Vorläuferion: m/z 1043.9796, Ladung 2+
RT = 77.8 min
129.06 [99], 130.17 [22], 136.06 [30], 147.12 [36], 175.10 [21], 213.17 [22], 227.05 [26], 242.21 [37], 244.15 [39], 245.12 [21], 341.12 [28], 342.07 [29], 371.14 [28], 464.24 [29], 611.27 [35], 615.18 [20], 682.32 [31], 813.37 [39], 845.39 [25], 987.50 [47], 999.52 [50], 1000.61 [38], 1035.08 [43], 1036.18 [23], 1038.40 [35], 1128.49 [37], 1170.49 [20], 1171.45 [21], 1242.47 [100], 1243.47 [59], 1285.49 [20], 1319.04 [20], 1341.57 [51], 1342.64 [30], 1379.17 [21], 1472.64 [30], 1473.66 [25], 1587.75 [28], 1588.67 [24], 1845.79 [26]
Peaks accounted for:
175.10  y1 +R
464.24  y4 +STT
611.27  y5 +F
682.32  y6 +A
813.37  y7 +M
999.52  y8 +W
1128.49  y9 +E
1242.47  y10 +N
1341.57  y11 +V
1472.64  y12 +M
1587.75  y13 +D
1845.79  y15 +EE
987.50  y16^2 +K
242.21  b2 +LK
371.14  b3 +E
615.18  b5 +ED
845.39  b7 +MV
1035.08  precursor-18^2
1000.61  y8 iso1
1243.47  y10 iso1
1342.64  y11 iso1
1473.66  y12 iso1
1588.67  y13 iso1
Call: LKEEDMVNEWMAFSTTR
Posterior probability: 99%
Competing matches: none
Error: -2.5 ppm | Explained intensity: 62% | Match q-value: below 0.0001 | Neutral mass: 2085.945 Da

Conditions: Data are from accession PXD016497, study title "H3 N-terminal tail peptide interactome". Sample species: Xenopus laevis. Sample details: material: egg extract; extract: biotinylated H3.3 N-terminal tail peptide pull-down, streptavidin beads. Protease for the digest: trypsin. Run on Orbitrap Fusion, fragmented with HCD. MS2 resolution: low (0.5 m/z tolerance).